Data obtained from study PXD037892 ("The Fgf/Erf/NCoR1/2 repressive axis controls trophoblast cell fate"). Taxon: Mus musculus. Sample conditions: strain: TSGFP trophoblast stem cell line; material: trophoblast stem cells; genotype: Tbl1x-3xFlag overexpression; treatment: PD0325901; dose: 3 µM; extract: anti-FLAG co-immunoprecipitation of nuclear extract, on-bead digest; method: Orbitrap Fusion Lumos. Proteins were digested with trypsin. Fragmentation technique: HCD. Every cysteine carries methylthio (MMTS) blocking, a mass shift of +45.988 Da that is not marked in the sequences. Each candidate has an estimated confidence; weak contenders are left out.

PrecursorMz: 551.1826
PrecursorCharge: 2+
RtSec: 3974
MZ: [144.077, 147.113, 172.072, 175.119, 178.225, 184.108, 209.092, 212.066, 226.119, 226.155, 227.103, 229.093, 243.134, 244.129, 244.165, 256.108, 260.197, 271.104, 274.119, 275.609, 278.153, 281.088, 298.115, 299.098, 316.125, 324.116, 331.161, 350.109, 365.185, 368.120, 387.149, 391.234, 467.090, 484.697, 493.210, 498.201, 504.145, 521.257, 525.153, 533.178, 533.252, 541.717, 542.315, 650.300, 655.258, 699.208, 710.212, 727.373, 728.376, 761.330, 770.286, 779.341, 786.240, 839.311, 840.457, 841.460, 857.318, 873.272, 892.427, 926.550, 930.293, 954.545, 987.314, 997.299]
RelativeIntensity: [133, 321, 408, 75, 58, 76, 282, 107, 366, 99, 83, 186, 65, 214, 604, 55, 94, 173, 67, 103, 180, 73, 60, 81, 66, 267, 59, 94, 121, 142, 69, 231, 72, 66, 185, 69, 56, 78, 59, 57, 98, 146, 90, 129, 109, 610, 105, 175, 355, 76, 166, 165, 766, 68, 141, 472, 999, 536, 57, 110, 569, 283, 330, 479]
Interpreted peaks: {"175.119": "y1 +R", "324.116": "y2 +C", "699.208": "y5 +CPE", "350.109": "y5^2", "786.240": "y6 +S", "873.272": "y7 +S", "930.293": "y8 +G", "987.314": "y9 +G", "172.072": "b2 +NG", "229.093": "b3 +G", "316.125": "b4 +S", "212.066": "b3-NH3", "298.115": "b4-H2O", "299.098": "b4-NH3", "144.077": "a2"}
Proposed peptide: NGGSSCPECR
Conf.: 99%
Lower-ranked matches: none
PTMs: only the fixed ones | Elemental formula: C38H64N14O16S4 | Calculated mass: 1100.3508 Da | Share of listed intensity explained: 34%
Further peaks fit a co-eluting peptide: DKSDCDFPK (2+, m/z 550.72): y1 147.113, b2 244.129, y2 244.165, b3 331.161, y3 391.234, y5 655.258, b6 710.212, y6 770.286, y7 857.318